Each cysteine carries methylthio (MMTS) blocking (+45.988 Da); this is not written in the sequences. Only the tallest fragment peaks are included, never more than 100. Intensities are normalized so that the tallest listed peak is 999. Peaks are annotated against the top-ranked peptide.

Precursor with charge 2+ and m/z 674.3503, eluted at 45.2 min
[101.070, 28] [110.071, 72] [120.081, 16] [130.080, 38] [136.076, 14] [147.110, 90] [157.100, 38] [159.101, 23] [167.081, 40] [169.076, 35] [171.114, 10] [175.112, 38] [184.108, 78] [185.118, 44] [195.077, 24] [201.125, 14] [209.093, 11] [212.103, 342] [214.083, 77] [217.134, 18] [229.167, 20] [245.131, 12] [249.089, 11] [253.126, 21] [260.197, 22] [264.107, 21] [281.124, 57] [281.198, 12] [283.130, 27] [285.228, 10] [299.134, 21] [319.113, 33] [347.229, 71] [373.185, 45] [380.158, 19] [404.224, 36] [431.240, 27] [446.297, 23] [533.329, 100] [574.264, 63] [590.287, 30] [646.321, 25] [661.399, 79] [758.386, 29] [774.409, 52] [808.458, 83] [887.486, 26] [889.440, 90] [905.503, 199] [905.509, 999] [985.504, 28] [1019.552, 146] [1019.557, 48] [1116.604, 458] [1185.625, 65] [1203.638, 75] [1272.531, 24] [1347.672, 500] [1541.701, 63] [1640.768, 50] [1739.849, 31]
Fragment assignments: [(905.509, "y8"), (1116.604, "y10"), (212.103, "PN internal"), (1019.552, "y9"), (533.329, "y5"), (808.458, "y7"), (184.108, "PN-CO internal"), (214.083, "b3-H2O"), (1203.638, "y11"), (347.229, "y3"), (1185.625, "y11-H2O"), (281.124, "SPN-H2O internal"), (373.185, "PFQ internal"), (101.070, "imm Q"), (646.321, "PFQSVS internal"), (446.297, "y4"), (260.197, "y2"), (299.134, "SPN internal"), (217.134, "PF-CO internal"), (120.081, "imm F"), (201.125, "SI internal"), (245.131, "PF internal")]
Leading candidate: GSSPNPFQSVSIK (confident)
PTMs: none; Molecular formula: C59H94N16O20; Theoretical neutral mass: 1346.6830 Da; Share of listed intensity explained: 58%; Backbone bonds with an ion: 9 of 12; Protein: Zona pellucida sperm-binding protein 3 (AOXY_G29613, A0AAD8FTQ6); Stretches of unproven order: G1-S2, F7-Q8, I12-K13

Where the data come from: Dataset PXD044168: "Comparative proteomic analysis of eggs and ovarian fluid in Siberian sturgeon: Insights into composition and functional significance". The sample analysed here came from Acipenser baerii. Comparative proteomic study of eggs and ovarian fluid collected from the same five hormonally stimulated Siberian sturgeon females in the spawning season. The aim was to characterise the protein composition of both materials and identify differentially abundant proteins and their functions. Digestion: trypsin. These spectra were measured on Orbitrap Exploris 480.